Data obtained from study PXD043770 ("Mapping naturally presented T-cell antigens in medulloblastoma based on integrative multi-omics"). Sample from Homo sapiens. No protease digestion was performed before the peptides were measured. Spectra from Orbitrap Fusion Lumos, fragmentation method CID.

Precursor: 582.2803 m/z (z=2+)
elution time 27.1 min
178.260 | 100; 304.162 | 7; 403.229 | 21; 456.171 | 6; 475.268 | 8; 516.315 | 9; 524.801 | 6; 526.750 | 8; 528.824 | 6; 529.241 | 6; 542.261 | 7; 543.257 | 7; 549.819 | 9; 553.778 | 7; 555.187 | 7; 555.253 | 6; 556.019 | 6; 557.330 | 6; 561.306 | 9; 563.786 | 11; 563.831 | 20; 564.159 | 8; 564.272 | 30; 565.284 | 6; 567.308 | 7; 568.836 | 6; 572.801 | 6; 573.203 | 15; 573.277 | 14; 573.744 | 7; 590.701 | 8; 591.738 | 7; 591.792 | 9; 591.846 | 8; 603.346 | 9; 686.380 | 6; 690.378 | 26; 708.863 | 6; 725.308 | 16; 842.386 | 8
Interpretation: ETNESSIVER, very strong
Modified residues: none | Mass error: -0.5 ppm | Explained intensity: 21% | Cleavages seen: 5 of 9 | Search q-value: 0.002 | Source protein: Adenomatous polyposis coli protein (APC, P25054) | Residues: 2750-2759 | Organism: Homo sapiens | Measured neutral mass: 1162.546 Da | Residues whose order the peaks leave open: E1-E4, E9-R10
Interpreted peaks: 304.162 (y2), 403.229 (y3), 456.171 (b4-18), 516.315 (y4), 573.277 (parent-18^2), 603.346 (y5), 690.378 (y6), 842.386 (b8-18)